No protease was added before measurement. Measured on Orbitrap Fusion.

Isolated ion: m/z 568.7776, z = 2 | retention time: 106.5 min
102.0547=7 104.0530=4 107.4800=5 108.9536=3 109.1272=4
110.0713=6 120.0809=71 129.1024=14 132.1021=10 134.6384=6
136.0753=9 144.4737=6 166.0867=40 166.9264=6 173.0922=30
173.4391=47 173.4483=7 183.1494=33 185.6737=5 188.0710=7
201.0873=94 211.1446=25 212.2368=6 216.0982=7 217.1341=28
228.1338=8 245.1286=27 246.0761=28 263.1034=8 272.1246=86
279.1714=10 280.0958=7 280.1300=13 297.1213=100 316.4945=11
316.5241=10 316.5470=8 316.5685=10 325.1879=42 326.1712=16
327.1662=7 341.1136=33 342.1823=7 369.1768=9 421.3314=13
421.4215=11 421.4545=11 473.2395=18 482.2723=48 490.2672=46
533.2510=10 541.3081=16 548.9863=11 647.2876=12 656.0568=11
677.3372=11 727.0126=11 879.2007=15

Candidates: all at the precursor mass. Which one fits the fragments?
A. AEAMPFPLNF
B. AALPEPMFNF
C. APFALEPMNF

Candidate A.

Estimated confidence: confident, 99%
Ion assignments: 166.0867 = y1 +F, 280.1300 = y2 +N, 490.2672 = y4 +PL, 201.0873 = b2 +AE, 272.1246 = b3 +A, 647.2876 = b6 +MPF, 263.1034 = y2-NH3, 473.2395 = y4-NH3, 173.0922 = a2, 325.1879 = internal-PLN, 342.1823 = internal-PFP, 102.0547 = imm E, 104.0530 = imm M, 120.0809 = imm F